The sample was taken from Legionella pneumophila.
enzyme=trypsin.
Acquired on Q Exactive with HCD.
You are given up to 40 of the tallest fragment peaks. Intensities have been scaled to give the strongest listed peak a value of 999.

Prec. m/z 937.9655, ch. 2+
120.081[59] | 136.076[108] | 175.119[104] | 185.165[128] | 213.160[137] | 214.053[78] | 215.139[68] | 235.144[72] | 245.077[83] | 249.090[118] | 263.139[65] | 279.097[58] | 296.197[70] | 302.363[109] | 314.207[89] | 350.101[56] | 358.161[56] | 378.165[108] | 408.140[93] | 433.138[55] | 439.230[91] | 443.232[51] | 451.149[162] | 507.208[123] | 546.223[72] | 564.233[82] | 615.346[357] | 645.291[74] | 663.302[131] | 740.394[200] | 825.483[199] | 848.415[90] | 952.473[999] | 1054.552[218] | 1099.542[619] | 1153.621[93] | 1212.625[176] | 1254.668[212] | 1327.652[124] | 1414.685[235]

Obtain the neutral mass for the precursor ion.
Applying (m/z − 1.00728) × 2 yields 1873.916 Da.

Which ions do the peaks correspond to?
immonium F	120.08
immonium Y	136.08
y1+	175.12
a2+	185.17
b2+	213.16
internal LT	215.14
internal TM[Oxidation]	249.09
b3-H2O+	296.20
b3+	314.21
internal M[Oxidation]SD	350.10
y3+	439.23
b4-H2O+	443.23
internal TM[Oxidation]SD	451.15
b6-H2O+	645.29
b6+	663.30
y6+	740.39
y8+	952.47
y9+	1099.54
y10+	1212.63
y11+	1327.65
y12+	1414.69

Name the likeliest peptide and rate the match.
1) VLTM[Oxidation]SDIFPDSTITYR (99%)

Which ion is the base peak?
m/z 952.473 is due to y8+, that is, the last 8 residues (PDSTITYR), charge 1+.

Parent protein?
DUF2165 domain-containing protein (JBK99_06435, A0AAN5Q299), residues 40 to 55 (not unique: other genes encoding it, 1).

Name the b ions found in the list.
b2, b3 and b6.

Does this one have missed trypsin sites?
Missed cleavages: none.